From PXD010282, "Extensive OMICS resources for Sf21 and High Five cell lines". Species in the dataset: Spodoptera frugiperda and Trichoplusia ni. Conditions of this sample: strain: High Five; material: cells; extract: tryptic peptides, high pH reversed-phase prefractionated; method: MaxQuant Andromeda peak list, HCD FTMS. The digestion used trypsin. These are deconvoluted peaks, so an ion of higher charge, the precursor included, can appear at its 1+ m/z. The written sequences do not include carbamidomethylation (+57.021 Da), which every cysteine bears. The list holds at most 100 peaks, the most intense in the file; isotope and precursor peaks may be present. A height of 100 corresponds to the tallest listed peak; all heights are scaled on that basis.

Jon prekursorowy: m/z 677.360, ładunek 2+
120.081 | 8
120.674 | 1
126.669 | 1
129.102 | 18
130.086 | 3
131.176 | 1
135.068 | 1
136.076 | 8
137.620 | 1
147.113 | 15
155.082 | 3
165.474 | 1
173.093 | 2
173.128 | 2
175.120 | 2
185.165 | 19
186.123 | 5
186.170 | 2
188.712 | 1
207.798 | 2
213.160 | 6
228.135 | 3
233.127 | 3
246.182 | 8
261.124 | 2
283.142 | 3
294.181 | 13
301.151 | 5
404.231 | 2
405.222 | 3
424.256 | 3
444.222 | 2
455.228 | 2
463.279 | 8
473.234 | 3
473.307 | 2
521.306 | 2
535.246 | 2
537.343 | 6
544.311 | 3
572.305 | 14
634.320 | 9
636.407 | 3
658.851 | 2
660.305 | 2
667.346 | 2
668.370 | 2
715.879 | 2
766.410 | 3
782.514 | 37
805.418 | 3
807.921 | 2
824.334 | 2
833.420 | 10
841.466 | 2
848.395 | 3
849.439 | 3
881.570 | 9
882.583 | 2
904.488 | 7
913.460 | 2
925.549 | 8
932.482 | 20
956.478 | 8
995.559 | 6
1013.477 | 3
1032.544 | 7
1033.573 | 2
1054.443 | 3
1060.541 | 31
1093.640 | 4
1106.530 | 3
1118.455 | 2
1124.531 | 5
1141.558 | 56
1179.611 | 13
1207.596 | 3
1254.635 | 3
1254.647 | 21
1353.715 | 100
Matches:
- VLGQDNAIVQFK with a sodium ion in place of a proton (+21.982 Da) (unlocalised) (0.90)
Labelled peaks: 147.113 -> y1, 294.181 -> y2, 521.306 -> y4, 956.478 -> y8, 1141.558 -> y10, 1254.647 -> y11, 213.160 -> b2, 535.246 -> b5, 833.420 -> b8, 932.482 -> b9, 1060.541 -> b10, 1207.596 -> b11, 129.102 -> y1-18, 130.086 -> y1-17, 404.231 -> y3-18, 1124.531 -> y10-17, 185.165 -> a2, 805.418 -> a8, 904.488 -> a9, 1032.544 -> a10, 1179.611 -> a11, 1353.715 -> p, 120.081 -> F immonium, 186.170 -> a2 13C